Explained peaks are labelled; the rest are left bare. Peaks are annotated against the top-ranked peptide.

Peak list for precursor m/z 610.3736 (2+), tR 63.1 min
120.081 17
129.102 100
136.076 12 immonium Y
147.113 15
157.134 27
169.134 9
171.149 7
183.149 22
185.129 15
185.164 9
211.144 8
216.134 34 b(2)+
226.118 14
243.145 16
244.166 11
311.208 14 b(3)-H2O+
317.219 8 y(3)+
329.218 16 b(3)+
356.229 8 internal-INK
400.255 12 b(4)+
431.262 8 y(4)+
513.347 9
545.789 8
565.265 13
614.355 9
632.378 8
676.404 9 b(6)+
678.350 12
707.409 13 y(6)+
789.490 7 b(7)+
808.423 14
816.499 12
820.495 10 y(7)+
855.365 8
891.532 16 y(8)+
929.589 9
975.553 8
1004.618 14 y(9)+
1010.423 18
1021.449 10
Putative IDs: {"SKLALYINKLG": "confident, 99%"}
Calculated mass: 1218.7336 Da
Precursor error: -0.8 ppm
Matched intensity: 31%
Bond coverage: 7 of 10

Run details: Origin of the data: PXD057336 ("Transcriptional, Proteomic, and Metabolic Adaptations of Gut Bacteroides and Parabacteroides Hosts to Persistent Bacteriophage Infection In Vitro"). Enzyme: trypsin. Instrument: Orbitrap Exploris 480; fragmentation: HCD.